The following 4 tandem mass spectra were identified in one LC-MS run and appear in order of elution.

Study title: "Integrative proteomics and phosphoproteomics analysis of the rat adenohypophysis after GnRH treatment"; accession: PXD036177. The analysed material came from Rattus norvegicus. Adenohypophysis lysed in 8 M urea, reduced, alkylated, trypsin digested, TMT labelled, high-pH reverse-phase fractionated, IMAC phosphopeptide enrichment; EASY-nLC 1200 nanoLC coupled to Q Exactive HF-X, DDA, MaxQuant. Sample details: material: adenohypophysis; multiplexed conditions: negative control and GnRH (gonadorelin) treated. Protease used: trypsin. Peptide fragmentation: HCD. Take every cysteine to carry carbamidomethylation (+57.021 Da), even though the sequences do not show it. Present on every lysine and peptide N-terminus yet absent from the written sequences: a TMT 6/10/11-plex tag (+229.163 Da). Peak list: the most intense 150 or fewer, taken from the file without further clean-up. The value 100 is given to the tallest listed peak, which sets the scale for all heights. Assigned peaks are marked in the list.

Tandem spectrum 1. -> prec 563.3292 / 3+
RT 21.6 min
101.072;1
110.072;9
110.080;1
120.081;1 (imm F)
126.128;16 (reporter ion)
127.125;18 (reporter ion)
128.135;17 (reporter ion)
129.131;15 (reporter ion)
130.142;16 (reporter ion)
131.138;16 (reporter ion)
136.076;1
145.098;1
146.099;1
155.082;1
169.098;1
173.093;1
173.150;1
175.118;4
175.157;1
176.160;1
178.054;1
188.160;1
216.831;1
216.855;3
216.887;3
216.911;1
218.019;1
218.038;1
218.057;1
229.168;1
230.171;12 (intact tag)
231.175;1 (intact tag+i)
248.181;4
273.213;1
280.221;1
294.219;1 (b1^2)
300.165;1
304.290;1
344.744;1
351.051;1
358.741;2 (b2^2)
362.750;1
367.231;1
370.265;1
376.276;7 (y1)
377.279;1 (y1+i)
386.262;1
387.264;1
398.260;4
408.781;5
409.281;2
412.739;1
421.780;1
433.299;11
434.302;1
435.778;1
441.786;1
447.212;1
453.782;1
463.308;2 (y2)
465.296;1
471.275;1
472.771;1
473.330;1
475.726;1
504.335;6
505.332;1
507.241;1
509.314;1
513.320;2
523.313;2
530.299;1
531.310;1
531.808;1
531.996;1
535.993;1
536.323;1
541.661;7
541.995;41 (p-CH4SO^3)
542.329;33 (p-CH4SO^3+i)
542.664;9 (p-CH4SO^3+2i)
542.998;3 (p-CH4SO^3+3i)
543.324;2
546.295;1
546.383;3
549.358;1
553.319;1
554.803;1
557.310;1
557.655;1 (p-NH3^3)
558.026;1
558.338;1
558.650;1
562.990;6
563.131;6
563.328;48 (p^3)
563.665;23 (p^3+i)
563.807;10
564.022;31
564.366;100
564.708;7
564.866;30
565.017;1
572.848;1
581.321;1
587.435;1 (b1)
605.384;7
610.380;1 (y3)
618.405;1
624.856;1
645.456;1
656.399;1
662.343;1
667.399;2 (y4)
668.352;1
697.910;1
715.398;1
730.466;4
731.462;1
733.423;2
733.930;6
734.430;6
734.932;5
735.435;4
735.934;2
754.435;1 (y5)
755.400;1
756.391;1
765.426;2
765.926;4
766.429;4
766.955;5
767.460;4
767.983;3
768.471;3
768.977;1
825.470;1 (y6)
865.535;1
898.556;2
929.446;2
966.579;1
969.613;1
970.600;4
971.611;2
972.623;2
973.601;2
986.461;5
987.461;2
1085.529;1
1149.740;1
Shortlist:
#1 KEM(ox)ASGFSK | probable
Modified residues: oxidation on M3 | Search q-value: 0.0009 | Observed mass: 1686.966 Da
Another precursor seems to contribute: YSTSSSSGVTAGK (3+, m/z 563.97): 433.299 [y2]; 504.335 [y3]; 605.384 [y4]; 668.352 [b4]; 929.446 [b7]; 986.461 [b8]; 1085.529 [b9]

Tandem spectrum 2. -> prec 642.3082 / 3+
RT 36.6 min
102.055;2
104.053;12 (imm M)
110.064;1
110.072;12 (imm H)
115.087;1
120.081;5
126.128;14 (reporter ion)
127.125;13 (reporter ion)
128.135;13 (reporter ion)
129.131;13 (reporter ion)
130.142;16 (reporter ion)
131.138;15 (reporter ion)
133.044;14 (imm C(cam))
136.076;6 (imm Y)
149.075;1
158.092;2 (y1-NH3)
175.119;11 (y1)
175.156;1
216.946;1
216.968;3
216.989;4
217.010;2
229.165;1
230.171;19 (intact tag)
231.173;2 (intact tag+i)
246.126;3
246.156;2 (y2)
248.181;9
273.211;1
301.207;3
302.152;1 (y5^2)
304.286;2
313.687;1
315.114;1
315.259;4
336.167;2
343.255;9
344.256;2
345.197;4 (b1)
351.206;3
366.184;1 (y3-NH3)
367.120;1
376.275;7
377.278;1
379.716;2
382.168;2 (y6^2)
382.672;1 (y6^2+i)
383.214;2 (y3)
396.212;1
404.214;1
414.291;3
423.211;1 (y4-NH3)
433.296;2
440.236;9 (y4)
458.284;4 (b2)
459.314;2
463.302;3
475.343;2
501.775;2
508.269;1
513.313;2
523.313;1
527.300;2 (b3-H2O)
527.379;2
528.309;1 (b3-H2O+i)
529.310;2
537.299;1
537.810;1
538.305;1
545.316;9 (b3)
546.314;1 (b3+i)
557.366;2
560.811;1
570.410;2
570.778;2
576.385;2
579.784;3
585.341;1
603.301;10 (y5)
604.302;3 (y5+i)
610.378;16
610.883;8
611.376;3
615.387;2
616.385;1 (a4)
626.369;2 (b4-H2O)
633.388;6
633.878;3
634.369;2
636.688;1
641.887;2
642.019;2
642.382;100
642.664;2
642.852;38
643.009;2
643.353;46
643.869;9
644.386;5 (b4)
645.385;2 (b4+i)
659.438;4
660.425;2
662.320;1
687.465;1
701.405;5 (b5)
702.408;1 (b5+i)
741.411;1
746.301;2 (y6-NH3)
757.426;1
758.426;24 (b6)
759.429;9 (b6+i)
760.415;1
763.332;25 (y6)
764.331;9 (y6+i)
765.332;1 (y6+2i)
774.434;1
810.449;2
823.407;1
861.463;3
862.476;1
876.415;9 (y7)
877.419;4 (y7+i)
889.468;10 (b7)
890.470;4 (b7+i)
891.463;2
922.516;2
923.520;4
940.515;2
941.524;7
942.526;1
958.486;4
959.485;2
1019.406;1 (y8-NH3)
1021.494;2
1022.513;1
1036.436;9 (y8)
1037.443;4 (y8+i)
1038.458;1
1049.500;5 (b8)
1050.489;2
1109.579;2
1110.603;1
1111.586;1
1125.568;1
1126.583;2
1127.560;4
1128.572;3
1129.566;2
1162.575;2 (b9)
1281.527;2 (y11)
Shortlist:
#1 DISVGGMCICYGHAR | secure
Modified residues: only the fixed ones | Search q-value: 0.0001 | Observed mass: 1923.903 Da

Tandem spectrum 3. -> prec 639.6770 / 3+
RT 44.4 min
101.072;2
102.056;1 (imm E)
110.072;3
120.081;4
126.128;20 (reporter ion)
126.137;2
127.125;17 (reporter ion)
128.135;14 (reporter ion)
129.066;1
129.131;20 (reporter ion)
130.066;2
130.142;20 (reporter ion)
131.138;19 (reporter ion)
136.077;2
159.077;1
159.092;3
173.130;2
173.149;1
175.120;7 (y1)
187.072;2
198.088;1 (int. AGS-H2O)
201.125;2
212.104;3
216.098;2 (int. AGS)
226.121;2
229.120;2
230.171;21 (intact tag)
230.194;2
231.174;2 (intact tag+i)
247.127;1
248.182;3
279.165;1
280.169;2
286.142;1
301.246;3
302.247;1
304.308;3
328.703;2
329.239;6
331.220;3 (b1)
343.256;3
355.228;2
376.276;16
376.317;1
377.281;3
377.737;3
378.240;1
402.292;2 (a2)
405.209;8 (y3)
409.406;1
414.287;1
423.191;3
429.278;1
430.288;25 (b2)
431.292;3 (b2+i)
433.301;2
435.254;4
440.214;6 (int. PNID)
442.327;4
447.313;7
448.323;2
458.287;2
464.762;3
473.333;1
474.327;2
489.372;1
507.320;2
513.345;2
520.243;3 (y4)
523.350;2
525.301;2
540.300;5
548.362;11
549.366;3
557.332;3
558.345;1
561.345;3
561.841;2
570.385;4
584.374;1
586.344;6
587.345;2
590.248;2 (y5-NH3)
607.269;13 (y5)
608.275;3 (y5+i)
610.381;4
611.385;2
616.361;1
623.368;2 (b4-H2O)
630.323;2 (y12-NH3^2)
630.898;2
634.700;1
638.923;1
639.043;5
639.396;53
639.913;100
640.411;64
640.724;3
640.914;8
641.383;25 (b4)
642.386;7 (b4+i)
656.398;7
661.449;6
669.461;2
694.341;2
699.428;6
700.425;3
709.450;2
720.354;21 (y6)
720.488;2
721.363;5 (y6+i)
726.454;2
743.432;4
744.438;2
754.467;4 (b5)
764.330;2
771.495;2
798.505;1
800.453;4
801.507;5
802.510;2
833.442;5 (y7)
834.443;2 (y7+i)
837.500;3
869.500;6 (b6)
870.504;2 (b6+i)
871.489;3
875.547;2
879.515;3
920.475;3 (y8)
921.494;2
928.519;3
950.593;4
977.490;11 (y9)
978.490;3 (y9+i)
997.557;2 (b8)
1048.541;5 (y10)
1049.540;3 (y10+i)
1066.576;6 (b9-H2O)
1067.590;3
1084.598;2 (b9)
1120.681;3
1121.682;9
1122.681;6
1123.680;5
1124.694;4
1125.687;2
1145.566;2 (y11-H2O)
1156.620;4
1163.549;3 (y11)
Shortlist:
#1 TVPNIDAGSIISDTER | secure
Modified residues: only the fixed ones | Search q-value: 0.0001 | Protein: Neurobeachin (Nbea, A0A8I6AP41) | Organism: Rattus norvegicus | Observed mass: 1916.009 Da
Another precursor seems to contribute: AQQVSQGLDVLTAK (3+, m/z 639.38): 376.276 [y1]; 447.313 [y2]; 548.362 [y3]; 557.332 [b3]; 656.398 [b4]; 661.449 [y4]; 743.432 [b5]; 871.489 [b6]; 875.547 [y6]; 1156.620 [b9]

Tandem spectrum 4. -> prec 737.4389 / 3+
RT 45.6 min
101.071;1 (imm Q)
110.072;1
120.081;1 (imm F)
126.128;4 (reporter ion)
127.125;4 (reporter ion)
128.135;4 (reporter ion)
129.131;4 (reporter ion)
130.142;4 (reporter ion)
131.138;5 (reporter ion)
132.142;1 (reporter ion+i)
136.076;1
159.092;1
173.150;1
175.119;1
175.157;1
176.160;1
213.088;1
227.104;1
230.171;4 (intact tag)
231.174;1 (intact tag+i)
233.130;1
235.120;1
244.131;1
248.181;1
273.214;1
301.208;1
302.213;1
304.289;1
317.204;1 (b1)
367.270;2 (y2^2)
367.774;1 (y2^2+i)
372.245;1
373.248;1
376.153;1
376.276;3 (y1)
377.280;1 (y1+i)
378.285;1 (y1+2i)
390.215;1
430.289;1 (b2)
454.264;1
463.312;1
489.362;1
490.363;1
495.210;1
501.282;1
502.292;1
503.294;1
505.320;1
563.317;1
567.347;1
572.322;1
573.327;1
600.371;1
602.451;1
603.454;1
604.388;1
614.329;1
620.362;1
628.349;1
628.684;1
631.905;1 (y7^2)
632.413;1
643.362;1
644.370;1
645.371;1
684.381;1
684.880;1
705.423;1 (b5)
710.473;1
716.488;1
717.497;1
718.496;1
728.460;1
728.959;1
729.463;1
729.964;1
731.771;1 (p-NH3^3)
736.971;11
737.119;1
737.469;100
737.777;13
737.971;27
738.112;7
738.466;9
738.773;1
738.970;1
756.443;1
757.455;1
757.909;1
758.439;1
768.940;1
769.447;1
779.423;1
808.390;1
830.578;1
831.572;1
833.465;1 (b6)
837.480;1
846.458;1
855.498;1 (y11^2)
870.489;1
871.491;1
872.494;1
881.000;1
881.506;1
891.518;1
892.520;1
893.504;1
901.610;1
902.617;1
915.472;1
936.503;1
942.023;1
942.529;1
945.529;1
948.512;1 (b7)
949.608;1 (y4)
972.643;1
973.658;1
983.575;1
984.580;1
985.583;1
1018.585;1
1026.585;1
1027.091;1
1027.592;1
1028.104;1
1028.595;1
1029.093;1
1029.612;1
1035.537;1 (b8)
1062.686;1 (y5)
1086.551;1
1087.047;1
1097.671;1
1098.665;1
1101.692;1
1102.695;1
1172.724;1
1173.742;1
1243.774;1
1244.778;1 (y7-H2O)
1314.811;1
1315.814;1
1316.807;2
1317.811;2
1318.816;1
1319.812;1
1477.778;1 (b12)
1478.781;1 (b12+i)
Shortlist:
#1 SLAGFQDSILTDKK | secure
Modified residues: only the fixed ones | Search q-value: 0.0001 | Protein: Conserved oligomeric Golgi complex subunit 7 (Cog7, Q3T1G7) | Organism: Rattus norvegicus | Observed mass: 2209.295 Da
Another precursor seems to contribute: AAEAAINILK (2+, m/z 736.47): 372.245 [b2]; 489.362 [y2]; 572.322 [b4]; 643.362 [b5]; 716.488 [y4]; 756.443 [b6]; 870.489 [b7]; 983.575 [b8]